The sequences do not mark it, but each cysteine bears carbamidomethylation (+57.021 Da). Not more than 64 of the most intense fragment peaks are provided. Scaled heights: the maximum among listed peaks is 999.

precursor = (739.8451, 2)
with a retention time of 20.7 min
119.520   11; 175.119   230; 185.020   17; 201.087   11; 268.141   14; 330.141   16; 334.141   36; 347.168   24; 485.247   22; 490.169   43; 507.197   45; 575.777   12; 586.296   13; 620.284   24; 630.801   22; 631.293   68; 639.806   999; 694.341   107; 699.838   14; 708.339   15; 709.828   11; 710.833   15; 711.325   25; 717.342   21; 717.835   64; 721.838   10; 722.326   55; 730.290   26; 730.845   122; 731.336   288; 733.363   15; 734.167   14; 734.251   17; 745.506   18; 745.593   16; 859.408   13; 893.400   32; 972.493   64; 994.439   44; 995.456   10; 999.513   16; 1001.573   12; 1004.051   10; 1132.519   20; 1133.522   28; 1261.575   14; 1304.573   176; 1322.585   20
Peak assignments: y1 +R = 175.12; y3 +GD = 347.17; y4 +C = 507.20; y5 +I = 620.28; y6 +L = 733.36; y7 +C = 893.40; y8 +T = 994.44; y9++ +R = 575.78; y10++ +Q = 639.81; b2 +AE = 201.09; b4 +QR = 485.25; b5 +T = 586.30; b7 +CL = 859.41; b8 +I = 972.49; b9 +C = 1132.52; b11 +GD = 1304.57; y3-NH3 = 330.14; y4-NH3 = 490.17; y9-NH3 = 1133.52; y10-NH3 = 1261.58; y10-H2O++ = 630.80; y10-NH3++ = 631.29; parent-H2O++ = 730.85; parent-NH3++ = 731.34
Putative peptide: AEQRTCLICGDR (confident, 99%)
PTMs: only the fixed ones
Elemental formula: C57H99N21O21S2
Calculated mass: 1477.6766 Da
Precursor mass error: -0.6 ppm
Cleavages seen: 9 of 11
Neutral mass: 1477.676 Da
Order not shown by the fragments: A1-E2, G10-D11

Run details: Fragmentation = HCD. Material: synthetic peptides.